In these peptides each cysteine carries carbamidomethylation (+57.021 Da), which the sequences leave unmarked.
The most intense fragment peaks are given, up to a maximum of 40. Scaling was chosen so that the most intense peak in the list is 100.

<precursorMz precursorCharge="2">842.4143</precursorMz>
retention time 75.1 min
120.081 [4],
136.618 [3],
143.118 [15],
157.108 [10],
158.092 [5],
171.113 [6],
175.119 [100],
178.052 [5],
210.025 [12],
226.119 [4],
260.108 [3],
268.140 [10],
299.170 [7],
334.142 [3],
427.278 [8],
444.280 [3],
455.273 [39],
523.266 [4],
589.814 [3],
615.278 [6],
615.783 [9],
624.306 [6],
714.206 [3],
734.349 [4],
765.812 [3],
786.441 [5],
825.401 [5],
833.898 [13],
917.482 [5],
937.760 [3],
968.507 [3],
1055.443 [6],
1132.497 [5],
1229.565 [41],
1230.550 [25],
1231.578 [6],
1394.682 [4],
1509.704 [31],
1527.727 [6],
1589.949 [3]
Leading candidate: GIQRPPHMQMAFDR
How sure: 0.99
Mods: none; Elemental formula: C72H114N24O19S2; Share of listed intensity explained: 73%; Backbone bonds with an ion: 10 of 13; Order not fixed by the main ion series: G1-I2, P6-H7, M10-A11
Annotation: 175.119 [y1], 1132.497 [y9], 1229.565 [y10], 615.278 [y10^2], 171.113 [b2], 299.170 [b3], 455.273 [b4], 786.441 [b7], 917.482 [b8], 523.266 [b9^2], 624.306 [b11^2], 1394.682 [b12], 1509.704 [b13], 157.108 [y1-H2O], 158.092 [y1-NH3], 143.118 [a2], 427.278 [a4], 833.898 [prec-NH3^2], 260.108 [internal MQ], 334.142 [internal AFD], 120.081 [imm(F)]

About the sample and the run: Species in the dataset: Leishmania tarentolae and Trypanosoma cruzi cruzi. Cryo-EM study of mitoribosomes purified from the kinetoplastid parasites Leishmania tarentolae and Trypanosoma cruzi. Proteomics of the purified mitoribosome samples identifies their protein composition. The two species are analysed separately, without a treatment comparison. The peptides result from digestion with trypsin. Precursors were fragmented using HCD; instrument: Q Exactive.